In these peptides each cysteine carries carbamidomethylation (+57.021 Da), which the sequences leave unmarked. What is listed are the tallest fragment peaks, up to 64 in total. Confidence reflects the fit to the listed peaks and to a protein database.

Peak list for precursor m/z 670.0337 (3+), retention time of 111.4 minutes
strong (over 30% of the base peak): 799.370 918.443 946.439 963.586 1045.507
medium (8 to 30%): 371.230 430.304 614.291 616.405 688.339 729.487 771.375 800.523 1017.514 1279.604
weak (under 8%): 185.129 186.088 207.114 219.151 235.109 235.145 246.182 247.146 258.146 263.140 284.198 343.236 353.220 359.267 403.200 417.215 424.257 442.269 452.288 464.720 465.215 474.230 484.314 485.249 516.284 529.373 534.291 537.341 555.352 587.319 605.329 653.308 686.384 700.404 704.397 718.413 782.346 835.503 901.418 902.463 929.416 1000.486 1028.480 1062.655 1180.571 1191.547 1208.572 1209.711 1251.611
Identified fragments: 246.18 is y(2) +VK, 359.27 is y(3) +I, 430.30 is y(4) +A, 529.37 is y(5) +V, 616.41 is y(6) +S, 729.49 is y(7) +L, 800.52 is y(8) +A, 963.59 is y(9) +Y, 1062.66 is y(10) +V, 1209.71 is y(11) +F, 485.25 is b(4), 614.29 is b(5) +E, 799.37 is b(7) +GQ, 946.44 is b(8) +F, 1045.51 is b(9) +V, 1208.57 is b(10) +Y, 1279.60 is b(11) +A, 653.31 is b(6)-H2O, 782.35 is b(7)-NH3, 929.42 is b(8)-NH3, 464.72 is b(8)-H2O++, 465.22 is b(8)-NH3++, 1028.48 is b(9)-NH3, 1191.55 is b(10)-NH3, 688.34 is b(12)-NH3++, 771.38 is a(7), 918.44 is a(8), 1017.51 is a(9), 1180.57 is a(10), 1251.61 is a(11), 185.13 is internal AL, 186.09 is internal GQ, 207.11 is internal YA-CO, 219.15 is internal FV-CO, 235.11 is internal YA, 235.15 is internal VY-CO, 247.15 is internal FV, 258.15 is internal SVA, 263.14 is internal VY, 284.20 is internal VAI, 371.23 is internal ALSV
Suggested sequence: DRVNEGQFVYALSVAIVK (prob. 99%)
PTMs: none; Calculated monoisotopic mass: 2007.0789 Da; Mass error: +0.2 ppm; Matched intensity: 90%; Cleavages seen: 12 of 17; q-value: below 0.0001; Observed mass: 2007.079 Da; Order not fixed by the main ion series: D1-N4, G6-Q7, V17-K18

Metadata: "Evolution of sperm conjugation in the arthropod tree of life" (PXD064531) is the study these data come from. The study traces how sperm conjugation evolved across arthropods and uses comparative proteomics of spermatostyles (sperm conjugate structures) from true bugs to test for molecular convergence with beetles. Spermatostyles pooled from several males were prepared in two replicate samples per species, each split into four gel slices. Experimental condition: organism: Cuerna striata; material: spermatostyles (pooled from several males); extract: SDS-PAGE gel slice, in-gel tryptic digest; fraction: gel slice 3. enzyme=trypsin. The measurements were made on Orbitrap Fusion Lumos.